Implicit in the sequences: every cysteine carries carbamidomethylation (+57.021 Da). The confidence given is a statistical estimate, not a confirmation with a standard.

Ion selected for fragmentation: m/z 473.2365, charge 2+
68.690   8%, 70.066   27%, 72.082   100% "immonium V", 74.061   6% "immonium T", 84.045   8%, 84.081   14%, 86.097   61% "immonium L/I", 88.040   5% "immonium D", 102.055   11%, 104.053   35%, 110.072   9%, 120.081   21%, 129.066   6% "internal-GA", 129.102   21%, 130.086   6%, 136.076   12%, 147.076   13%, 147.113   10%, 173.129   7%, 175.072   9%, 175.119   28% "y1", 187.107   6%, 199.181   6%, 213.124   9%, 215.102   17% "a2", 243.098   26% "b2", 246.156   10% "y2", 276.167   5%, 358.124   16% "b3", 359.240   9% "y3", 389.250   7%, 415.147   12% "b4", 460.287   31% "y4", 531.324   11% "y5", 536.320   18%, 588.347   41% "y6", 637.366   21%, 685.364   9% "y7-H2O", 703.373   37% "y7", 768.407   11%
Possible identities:
1. [Formyl]-DVDGATLAR | 0.85
Calculated monoisotopic mass: 944.4563 Da | Bonds covered: 7 of 8 | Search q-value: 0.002 | Measured neutral mass: 944.458 Da | Order taken from the database: D1-V2

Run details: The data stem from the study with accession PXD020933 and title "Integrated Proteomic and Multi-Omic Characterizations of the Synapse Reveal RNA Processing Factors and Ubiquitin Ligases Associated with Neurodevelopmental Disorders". Organisms in this study: Homo sapiens and Mus musculus. Sample details: strain: hiPSC-derived induced neurons; material: induced neurons; time: 3 weeks; extract: postsynaptic density fraction. For digestion, trypsin was used. Spectra were recorded on Q Exactive using HCD fragmentation.